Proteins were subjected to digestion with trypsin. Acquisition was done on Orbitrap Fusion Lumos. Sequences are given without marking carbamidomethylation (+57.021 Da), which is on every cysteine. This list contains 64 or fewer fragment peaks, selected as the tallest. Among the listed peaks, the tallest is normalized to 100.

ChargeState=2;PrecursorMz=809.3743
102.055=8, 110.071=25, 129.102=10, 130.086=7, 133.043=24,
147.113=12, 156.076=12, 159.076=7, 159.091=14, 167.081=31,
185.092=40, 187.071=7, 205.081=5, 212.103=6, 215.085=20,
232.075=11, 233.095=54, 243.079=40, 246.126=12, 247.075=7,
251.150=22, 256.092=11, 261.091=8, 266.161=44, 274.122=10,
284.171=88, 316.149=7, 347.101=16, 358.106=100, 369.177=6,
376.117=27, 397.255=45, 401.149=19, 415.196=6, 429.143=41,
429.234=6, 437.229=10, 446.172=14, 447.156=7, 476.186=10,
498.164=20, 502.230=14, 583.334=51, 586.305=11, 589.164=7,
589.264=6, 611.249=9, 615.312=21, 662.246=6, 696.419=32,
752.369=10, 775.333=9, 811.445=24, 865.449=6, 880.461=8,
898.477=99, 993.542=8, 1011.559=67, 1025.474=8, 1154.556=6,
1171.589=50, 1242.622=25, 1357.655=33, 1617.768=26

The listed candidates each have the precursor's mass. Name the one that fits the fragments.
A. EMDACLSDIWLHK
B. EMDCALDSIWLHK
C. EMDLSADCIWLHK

A. Count the b and y ions that match: 15 for A, 11 for B and 9 for C.

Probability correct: 0.99
Ions assigned: a1 (102.06), H immonium (110.07), y1-H2O (129.10), y1-NH3 (130.09), C(cam) immonium (133.04), y1 (147.11), internal-DA-CO (159.08), W immonium (159.09), internal-DA (187.07), internal-AC (232.08), a2 (233.10), b2-H2O (243.08), internal-CL-CO (246.13), internal-MD (247.08), internal-LH (251.15), b2 (261.09), y2-H2O (266.16), internal-CL (274.12), y2 (284.17), internal-LSD (316.15), internal-DAC (347.10), b3-H2O (358.11), b3 (376.12), y3 (397.26), internal-DIW (415.20), b4-H2O (429.14), internal-LSDI (429.23), internal-WLH (437.23), b4 (447.16), internal-SDIW (502.23), y4 (583.33), y9^2+ (586.31), y5 (696.42), y6 (811.45), y7-H2O (880.46), y7 (898.48), y8-H2O (993.54), y8 (1011.56), y9-NH3 (1154.56), y9 (1171.59), y10 (1242.62), y11 (1357.66)